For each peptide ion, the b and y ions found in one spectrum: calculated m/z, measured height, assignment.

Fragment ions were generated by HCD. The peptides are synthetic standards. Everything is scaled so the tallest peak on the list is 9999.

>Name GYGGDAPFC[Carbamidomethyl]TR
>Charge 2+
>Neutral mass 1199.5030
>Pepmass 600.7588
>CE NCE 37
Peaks
175.119  1400 (y_1)
221.092  2199 (b_2)
276.167  700 (y_2)
278.114  800 (b_3)
335.135  200 (b_4)
340.663  1500 (y_5++)
376.181  100 (y_6++)
436.197  1000 (y_3)
450.162  100 (b_5)
583.266  1400 (y_4)
680.318  9999 (y_5)
751.356  6401 (y_6)
866.383  900 (y_7)
923.404  1200 (y_8)
980.425  5200 (y_9)

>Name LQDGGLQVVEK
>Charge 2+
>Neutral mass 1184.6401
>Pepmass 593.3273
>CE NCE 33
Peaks
147.113  2500 (y_1)
242.150  3501 (b_2)
276.155  1300 (y_2)
357.177  700 (b_3)
375.224  1999 (y_3)
415.243  300 (y_8++)
471.220  1300 (b_5)
474.292  1800 (y_4)
536.785  400 (y_10++)
584.304  400 (b_6)
602.351  1200 (y_5)
715.435  600 (y_6)
772.456  900 (y_7)
829.478  3000 (y_8)
944.505  9999 (y_9)
1072.563  500 (y_10)

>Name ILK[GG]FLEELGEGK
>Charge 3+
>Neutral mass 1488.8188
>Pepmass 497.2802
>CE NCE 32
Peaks
147.113  700 (y_1)
204.134  5297 (y_2)
227.175  1899 (b_2)
252.145  500 (y_5++)
333.177  900 (y_3)
390.198  9999 (y_4)
429.758  100 (b_6++)
469.313  1400 (b_3)
503.282  7997 (y_5)
616.382  1800 (b_4)
632.325  7900 (y_6)
688.875  600 (y_11++)
729.466  1000 (b_5)
761.368  5097 (y_7)
858.508  600 (b_6)
874.452  2600 (y_8)
987.551  800 (b_7)
1021.520  1800 (y_9)

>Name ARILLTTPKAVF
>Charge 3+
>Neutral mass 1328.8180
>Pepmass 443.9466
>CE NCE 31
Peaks
166.086  9999 (y_1)
227.660  200 (b_4++)
228.146  900 (b_2)
265.155  300 (y_2)
281.173  2600 (y_5++)
284.202  300 (b_5++)
331.697  300 (y_6++)
334.726  500 (b_6++)
336.192  300 (y_3)
341.230  2199 (b_3)
454.314  8798 (b_4)
464.287  1300 (y_4)
533.343  4299 (b_10++)
561.340  8398 (y_5)
567.398  6098 (b_5)
582.877  1200 (b_11++)
662.387  1300 (y_6)
668.445  2199 (b_6)
763.435  600 (y_7)
769.493  3000 (b_7)

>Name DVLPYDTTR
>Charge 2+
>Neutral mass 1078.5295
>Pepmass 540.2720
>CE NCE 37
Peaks
175.119  1200 (y_1)
215.103  4799 (b_2)
276.167  200 (y_2)
328.187  100 (b_3)
376.682  3100 (y_6++)
377.214  2199 (y_3)
433.224  100 (y_7++)
492.241  2099 (y_4)
655.305  3300 (y_5)
752.357  9999 (y_6)
865.441  1200 (y_7)

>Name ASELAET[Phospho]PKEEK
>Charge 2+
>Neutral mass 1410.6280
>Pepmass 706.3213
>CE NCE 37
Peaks
147.113  1899 (y_1)
159.076  2300 (b_2)
276.155  1500 (y_2)
288.119  3899 (b_3)
401.203  1200 (b_4)
405.198  1200 (y_3)
472.240  400 (b_5)
506.223  500 (y_8++)
533.293  700 (y_4)
562.765  600 (y_9++)
630.346  9999 (y_5)
811.360  400 (y_6)
940.402  600 (y_7)
1011.439  3401 (y_8)
1124.523  1000 (y_9)

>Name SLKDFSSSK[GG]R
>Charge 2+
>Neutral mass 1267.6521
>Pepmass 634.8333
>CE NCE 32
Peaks
175.119  400 (y_1)
201.123  600 (b_2)
329.218  300 (b_3)
444.245  1800 (b_4)
504.289  500 (y_3)
534.775  6201 (y_8++)
591.314  2400 (b_5)
678.346  3501 (b_6)
825.421  4899 (y_6)
940.448  9999 (y_7)
1068.543  2099 (y_8)

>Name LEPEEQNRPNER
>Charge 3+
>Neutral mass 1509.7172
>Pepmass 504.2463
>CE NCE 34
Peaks
175.119  600 (y_1)
243.134  900 (b_2)
393.204  200 (y_6++)
457.234  700 (y_7++)
515.257  700 (y_4)
521.755  2199 (y_8++)
586.276  2900 (y_9++)
634.803  9999 (y_10++)
699.324  300 (y_11++)

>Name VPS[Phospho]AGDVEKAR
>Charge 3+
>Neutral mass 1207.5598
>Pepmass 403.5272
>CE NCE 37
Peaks
175.119  5698 (y_1)
187.629  300 (y_3++)
197.128  600 (b_2)
246.156  5000 (y_2)
252.150  100 (y_4++)
301.685  2099 (y_5++)
359.198  1200 (y_6++)
374.251  9301 (y_3)
387.709  2800 (y_7++)
423.227  1100 (y_8++)
503.294  9999 (y_4)
602.362  6098 (y_5)
607.212  500 (b_6)
717.389  3300 (y_6)
774.410  3999 (y_7)
845.448  900 (y_8)

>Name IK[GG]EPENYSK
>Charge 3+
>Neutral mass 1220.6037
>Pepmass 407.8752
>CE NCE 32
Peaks
147.113  4799 (y_1)
178.618  300 (b_2++)
199.108  1500 (y_3++)
234.145  9999 (y_2)
243.140  1200 (b_3++)
291.666  800 (b_4++)
356.229  2099 (b_2)
369.177  2500 (y_6++)
397.208  5698 (y_3)
485.272  6498 (b_3)
511.251  8100 (y_4)
582.325  700 (b_4)
640.294  2600 (y_5)
711.367  700 (b_5)
737.346  6201 (y_6)
866.389  1200 (y_7)

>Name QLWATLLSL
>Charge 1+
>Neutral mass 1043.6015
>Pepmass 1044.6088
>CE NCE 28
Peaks
242.150  7543 (b_2)
428.229  9999 (b_3)
499.266  6664 (b_4)
600.314  9296 (b_5)
713.398  9120 (b_6)
826.482  8769 (b_7)